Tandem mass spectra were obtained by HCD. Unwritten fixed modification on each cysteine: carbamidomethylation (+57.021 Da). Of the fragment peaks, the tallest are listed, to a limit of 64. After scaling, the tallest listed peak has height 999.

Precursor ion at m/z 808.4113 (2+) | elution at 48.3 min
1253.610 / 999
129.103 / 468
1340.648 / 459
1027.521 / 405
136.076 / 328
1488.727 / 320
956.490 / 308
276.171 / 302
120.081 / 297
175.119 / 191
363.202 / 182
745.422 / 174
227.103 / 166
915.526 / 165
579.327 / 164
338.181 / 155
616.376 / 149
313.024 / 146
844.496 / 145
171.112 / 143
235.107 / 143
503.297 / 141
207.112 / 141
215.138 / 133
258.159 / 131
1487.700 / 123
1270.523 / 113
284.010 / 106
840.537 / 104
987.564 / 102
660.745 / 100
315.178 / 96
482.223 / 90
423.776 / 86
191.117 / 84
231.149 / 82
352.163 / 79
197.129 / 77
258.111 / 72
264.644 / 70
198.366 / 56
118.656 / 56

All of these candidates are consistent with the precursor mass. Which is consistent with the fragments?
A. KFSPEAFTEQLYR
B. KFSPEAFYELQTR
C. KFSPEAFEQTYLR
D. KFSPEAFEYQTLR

A, namely KFSPEAFTEQLYR. How many b and y ions does each candidate match? 10 for A, 8 for B, 8 for C and 8 for D.

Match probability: 99%
Explained peaks: F immonium = 120.081, Y immonium = 136.076, y1 = 175.119, int FS-28 = 207.112, int PE = 227.103, int FS = 235.107, int EQ = 258.111, b2-18 = 258.159, b2 = 276.171, y2 = 338.181, b3 = 363.202, y4 = 579.327, y7 = 956.490, y8 = 1027.521, y10 = 1253.610, y11 = 1340.648, y12 = 1487.700